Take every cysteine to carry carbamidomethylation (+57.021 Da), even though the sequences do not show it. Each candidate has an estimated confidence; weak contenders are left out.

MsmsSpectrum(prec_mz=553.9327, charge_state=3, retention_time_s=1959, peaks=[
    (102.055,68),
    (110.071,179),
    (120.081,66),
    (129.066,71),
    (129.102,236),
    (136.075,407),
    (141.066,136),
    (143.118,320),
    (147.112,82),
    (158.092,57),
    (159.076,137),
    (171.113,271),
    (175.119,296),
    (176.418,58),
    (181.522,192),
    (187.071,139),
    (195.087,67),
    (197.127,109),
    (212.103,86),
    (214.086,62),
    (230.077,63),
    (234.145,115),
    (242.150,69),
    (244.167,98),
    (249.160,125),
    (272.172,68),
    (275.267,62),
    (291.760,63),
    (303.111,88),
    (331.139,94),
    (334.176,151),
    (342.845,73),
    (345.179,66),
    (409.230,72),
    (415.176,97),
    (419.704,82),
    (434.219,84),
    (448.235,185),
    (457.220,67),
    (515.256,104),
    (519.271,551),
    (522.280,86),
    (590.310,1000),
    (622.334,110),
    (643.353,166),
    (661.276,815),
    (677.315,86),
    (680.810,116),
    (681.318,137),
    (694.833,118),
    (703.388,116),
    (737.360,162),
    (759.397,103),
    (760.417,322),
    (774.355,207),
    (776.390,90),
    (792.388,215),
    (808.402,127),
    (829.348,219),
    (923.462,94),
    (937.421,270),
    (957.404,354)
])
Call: GGDGGKGDAGGAGLAACLR (good)
Intensity explained: 33%; Bonds covered: 8 of 18; Protein: Tetratricopeptide repeat-containing protein (TGME49_255340, A0A125YQ18); Organism: Toxoplasma gondii; Observed mass: 1658.776 Da
Ion assignments:
590.310,y5
519.271,y4
957.404,b13
760.417,y7
175.119,y1
829.348,b11
448.235,y3
703.388,y6
415.176,b11^2+
303.111,internal AAC
242.150,internal AGL
230.077,b3
158.092,y1-NH3

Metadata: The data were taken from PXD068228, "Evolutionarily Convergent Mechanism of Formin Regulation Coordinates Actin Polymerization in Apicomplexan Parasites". Species of origin: Toxoplasma gondii ME49. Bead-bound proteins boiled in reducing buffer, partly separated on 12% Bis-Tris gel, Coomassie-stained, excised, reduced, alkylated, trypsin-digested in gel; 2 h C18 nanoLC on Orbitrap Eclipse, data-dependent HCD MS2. Sample conditions: strain: ME49; extract: in-gel tryptic digest. The peptides come from proteins digested with trypsin. Instrument | Orbitrap Eclipse.